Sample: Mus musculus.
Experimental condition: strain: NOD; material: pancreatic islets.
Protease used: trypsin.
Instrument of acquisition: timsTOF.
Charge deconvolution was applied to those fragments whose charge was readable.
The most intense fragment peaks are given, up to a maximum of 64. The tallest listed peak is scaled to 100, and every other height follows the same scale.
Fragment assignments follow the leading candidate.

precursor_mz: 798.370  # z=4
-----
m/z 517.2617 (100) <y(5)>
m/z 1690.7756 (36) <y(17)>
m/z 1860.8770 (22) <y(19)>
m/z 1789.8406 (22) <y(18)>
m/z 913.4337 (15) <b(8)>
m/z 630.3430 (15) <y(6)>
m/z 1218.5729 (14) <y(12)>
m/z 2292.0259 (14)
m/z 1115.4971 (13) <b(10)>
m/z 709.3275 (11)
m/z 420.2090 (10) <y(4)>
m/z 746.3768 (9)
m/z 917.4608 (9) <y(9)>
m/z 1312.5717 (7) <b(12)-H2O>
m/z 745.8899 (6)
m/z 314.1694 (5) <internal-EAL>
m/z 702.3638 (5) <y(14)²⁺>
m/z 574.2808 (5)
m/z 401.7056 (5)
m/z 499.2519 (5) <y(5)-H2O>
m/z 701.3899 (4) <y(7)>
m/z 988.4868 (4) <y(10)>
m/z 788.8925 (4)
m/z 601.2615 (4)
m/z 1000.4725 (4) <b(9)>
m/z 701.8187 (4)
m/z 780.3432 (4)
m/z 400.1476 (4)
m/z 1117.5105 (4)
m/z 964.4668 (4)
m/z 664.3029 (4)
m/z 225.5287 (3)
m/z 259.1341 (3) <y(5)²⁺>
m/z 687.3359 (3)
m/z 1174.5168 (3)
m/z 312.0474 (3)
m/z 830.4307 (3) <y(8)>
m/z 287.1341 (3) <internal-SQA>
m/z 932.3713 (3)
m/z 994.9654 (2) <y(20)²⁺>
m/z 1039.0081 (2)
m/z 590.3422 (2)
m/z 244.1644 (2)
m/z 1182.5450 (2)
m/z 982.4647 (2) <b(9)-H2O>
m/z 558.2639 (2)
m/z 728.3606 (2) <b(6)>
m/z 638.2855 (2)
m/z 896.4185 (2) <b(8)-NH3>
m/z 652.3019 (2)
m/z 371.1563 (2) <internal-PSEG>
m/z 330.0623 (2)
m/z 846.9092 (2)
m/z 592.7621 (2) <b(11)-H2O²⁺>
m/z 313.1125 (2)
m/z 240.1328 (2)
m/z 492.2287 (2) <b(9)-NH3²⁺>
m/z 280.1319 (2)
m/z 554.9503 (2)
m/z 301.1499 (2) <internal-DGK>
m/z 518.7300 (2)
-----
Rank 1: [+57.0215]-AIQKDDGQSDSQAVDGDGKTEASEALPSEGK (uncertain, 60%); or something unlisted (uncertain, 40%)
Observed mass: 3189.451 Da